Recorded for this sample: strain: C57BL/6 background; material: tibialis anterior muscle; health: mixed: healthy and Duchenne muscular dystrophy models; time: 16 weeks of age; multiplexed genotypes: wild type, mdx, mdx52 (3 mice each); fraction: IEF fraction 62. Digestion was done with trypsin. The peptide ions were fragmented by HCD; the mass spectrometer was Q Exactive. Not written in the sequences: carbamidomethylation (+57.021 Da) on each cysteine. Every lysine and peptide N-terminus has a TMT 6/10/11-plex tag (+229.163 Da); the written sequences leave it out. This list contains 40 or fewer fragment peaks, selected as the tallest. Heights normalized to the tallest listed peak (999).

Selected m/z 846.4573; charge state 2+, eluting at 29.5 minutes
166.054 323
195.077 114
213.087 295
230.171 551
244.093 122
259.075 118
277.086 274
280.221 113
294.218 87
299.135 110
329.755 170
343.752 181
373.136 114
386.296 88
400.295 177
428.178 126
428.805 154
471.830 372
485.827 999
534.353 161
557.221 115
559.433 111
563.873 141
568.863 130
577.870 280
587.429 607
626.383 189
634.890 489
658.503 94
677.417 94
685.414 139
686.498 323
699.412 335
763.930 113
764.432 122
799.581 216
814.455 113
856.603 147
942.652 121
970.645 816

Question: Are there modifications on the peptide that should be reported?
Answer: Yes, the peptide carries oxidation on M11.

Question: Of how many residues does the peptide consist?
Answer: Residues: 11.

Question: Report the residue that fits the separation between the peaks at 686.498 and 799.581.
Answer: Between the peaks lies a gap of 113.083, matching leucine or isoleucine (L/I), for which the residue mass is 113.084.

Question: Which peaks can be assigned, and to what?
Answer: 485.83 -> b5++; 970.65 -> b5; 587.43 -> b1; 230.17 -> whole tag; 634.89 -> b8++; 699.41 -> b9++; 166.05 -> y1; 686.50 -> b2; 577.87 -> b7++; 277.09 -> y2-H2O; 799.58 -> b3; 626.38 -> b8-NH3++; 534.35 -> b6++; 856.60 -> b4; 568.86 -> b7-H2O++; 428.18 -> int. PSNE; 244.09 -> int. NE; 764.43 -> b10++ isotope; 942.65 -> a5; 557.22 -> int. PSNEE; 373.14 -> int. NEE; 814.46 -> p-CH4SO++; 763.93 -> b10++; 559.43 -> a1; 299.14 -> int. NPS; 658.50 -> a2

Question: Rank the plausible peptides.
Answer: KVLGNPSNEEM[Oxidation] (confidence 0.99)

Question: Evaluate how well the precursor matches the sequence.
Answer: That is an error of +2.1 ppm, since the calculated m/z is 846.4556.

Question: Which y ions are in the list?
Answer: y1.

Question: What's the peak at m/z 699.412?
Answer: The peak at m/z 699.412 belongs to b9++, i.e. the first 9 residues (KVLGNPSNE), charge 2+.